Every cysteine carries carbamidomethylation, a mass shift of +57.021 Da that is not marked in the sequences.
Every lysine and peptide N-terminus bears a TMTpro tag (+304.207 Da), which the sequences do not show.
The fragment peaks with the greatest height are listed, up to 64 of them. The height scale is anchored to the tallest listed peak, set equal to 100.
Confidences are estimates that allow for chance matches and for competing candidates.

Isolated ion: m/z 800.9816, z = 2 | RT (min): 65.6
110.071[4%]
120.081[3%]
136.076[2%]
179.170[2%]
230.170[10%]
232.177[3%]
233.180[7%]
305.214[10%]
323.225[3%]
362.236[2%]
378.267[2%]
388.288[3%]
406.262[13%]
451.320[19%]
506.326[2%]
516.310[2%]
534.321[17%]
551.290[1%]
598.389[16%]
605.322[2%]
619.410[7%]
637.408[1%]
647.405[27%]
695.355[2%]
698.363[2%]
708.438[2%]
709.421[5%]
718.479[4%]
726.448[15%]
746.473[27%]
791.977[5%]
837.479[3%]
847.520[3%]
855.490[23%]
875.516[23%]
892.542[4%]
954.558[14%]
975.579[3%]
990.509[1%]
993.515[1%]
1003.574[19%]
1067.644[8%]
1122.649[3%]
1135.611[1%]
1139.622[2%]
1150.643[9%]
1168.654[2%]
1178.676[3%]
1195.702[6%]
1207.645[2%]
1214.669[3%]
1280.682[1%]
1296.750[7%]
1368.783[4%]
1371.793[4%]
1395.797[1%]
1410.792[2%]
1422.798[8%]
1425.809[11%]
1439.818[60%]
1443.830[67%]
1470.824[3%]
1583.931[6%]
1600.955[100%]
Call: TQLVEQFK
Confidence: 0.99
Modified residues: only the fixed ones
Elemental formula: C61[13C]14H123N13[15N]4O20
Calculated mass: 1599.9481 Da
Explained intensity: 62%
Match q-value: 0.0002
From protein: SLIT-ROBO Rho GTPase activating protein 3 (Srgap3, A0A8I6GHT9)
Location: 26-33
Neutral mass: 1599.949 Da
Residues the ladder does not order: none
Labelled peaks:
120.081 → immonium F
305.214 → whole tag
378.267 → a1
406.262 → b1
451.320 → y1
506.326 → a2
516.310 → b2-H2O
534.321 → b2
598.389 → y2
619.410 → a3
647.405 → b3
708.438 → y3-H2O
709.421 → y3-NH3
718.479 → a4
726.448 → y3
746.473 → b4
791.977 → precursor-H2O++
837.479 → y4-H2O
847.520 → a5
855.490 → y4
875.516 → b5
954.558 → y5
975.579 → a6
1003.574 → b6
1067.644 → y6
1122.649 → a7
1150.643 → b7
1178.676 → y7-NH3
1195.702 → y7
1600.955 → precursor

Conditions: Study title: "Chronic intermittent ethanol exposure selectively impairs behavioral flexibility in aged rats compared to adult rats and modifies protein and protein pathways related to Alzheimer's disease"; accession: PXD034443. Sample: Rattus norvegicus. Recorded for this sample: material: hippocampus; time: aged (70 weeks old at start); tmt mix: ethanol gavage and water gavage rats; fraction: 8. Peptides were generated by digestion with trypsin. MS used: Q Exactive HF.